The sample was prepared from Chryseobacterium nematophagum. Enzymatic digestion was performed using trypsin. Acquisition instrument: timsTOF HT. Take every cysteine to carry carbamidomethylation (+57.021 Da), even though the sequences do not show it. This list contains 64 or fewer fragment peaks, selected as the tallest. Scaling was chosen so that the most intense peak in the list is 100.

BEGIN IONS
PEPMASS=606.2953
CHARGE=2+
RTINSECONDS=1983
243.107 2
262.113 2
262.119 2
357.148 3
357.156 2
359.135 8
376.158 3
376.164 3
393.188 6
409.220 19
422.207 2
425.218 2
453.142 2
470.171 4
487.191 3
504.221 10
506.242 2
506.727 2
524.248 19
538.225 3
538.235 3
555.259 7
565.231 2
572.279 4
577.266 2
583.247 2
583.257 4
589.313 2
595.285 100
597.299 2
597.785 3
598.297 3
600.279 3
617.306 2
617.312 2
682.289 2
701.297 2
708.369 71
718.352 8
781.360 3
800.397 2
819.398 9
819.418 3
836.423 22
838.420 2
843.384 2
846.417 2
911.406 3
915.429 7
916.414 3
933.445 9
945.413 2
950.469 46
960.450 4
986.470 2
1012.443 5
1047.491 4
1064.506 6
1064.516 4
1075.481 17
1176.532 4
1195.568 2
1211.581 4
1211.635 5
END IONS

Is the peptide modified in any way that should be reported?
No, none to report.

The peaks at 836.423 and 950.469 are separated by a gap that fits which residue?
That is a gap of 114.046, so it matches asparagine (N) (residue mass 114.043).

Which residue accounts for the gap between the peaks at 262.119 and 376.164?
The residue matching the gap of 114.045 is asparagine (N), residue mass 114.043.

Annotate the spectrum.
409.220 is y3+ +FSR; 524.248 is y4+ +D; 595.285 is y5+ +A; 708.369 is y6+ +I; 836.423 is y7+ +Q; 950.469 is y8+ +N; 1064.516 is y9+ +N; 262.119 is b2+ +FN; 376.164 is b3+ +N; 504.221 is b4+ +Q; 617.306 is b5+ +I; 506.242 is y4-H2O+; 819.398 is y7-NH3+; 933.445 is y8-NH3+; 1047.491 is y9-NH3+; 359.135 is b3-NH3+; 487.191 is b4-NH3+; 600.279 is b5-NH3+; 589.313 is a5+; 597.785 is precursor-NH3++; 1211.581 is precursor+; 243.107 is internal NQ; 357.156 is internal NNQ

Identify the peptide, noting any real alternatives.
FNNQIADFSR (99%)

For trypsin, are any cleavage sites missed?
No missed sites.

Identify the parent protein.
T9SS C-terminal target domain-containing protein (D1632_17435, A0A3M7L7U5), residues 177 to 186.

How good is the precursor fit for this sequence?
Compared with the calculated m/z (606.2938), the error amounts to +2.4 ppm.

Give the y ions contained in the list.
y3, y4, y5, y6, y7, y8 and y9.